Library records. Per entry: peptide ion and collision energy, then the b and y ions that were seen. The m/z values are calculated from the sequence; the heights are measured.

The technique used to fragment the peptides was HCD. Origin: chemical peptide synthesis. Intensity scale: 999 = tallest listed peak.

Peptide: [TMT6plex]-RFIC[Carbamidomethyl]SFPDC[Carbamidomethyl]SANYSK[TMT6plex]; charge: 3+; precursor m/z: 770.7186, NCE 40
[
    [193.639,90] b1++
    [267.173,50] b2++
    [323.716,50] b3++
    [376.276,749] y1
    [386.271,170] b1
    [403.731,160] b4++
    [447.247,360] b5++
    [463.308,999] y2
    [520.781,290] b6++
    [533.340,60] b2
    [569.307,90] b7++
    [626.371,529] y3
    [626.821,809] b8++
    [646.424,70] b3
    [706.836,130] b9++
    [740.414,350] y4
    [750.352,60] b10++
    [806.454,60] b4
    [811.451,180] y5
    [842.892,40] b12++
    [893.486,230] b5
    [898.483,150] y6
    [1040.555,260] b6
    [1058.514,70] y7
    [1173.541,40] y8
    [1252.635,220] b8
    [1270.594,60] y9
]

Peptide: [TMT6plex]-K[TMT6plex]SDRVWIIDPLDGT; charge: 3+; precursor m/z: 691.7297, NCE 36
[
    [120.066,132] y1
    [177.087,75] y2
    [502.251,75] y5
    [672.414,151] b7++
    [728.956,94] b8++
    [786.469,999] b9++
    [834.995,94] b10++
    [891.538,94] b11++
    [949.051,132] b12++
    [977.562,38] b13++
]

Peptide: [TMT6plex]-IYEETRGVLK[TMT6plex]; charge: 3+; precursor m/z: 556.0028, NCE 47
[
    [343.254,859] b1
    [376.276,999] y1
    [401.279,40] y5++
    [451.803,270] y6++
    [489.360,669] y2
    [506.318,470] b2
    [511.279,50] b6++
    [516.324,50] y7++
    [588.428,120] y3
    [635.360,559] b3
    [645.450,470] y4
    [662.377,70] y9++
    [764.403,320] b4
    [865.450,100] b5
]

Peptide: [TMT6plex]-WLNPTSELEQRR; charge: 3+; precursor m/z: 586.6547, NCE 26
[
    [175.119,636] y1
    [230.143,999] y3++
    [351.206,726] y5++
    [416.250,272] b1
    [529.334,363] b2
    [558.294,363] y9++
]

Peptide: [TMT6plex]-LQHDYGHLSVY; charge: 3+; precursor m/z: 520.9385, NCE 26
[
    [182.081,380] y1
    [281.150,170] y2
    [304.690,90] b3++
    [343.254,30] b1
    [362.203,190] b4++
    [471.313,160] b2
    [472.245,40] b6++
    [540.775,999] b7++
    [597.317,310] b8++
    [608.372,70] b3
    [640.833,619] b9++
    [690.367,100] b10++
    [723.399,100] b4
    [838.409,30] y7
    [886.462,60] b5
    [943.484,140] b6
    [953.436,60] y8
]

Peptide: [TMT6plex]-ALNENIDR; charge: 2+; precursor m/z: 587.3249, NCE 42
[
    [175.119,999] y1
    [290.146,60] y2
    [301.207,360] b1
    [403.230,70] y3
    [414.291,230] b2
    [517.273,180] y4
    [528.334,300] b3
    [646.315,30] y5
    [657.377,330] b4
    [760.358,90] y6
    [771.420,360] b5
    [873.442,120] y7
    [884.504,30] b6
    [999.531,160] b7
]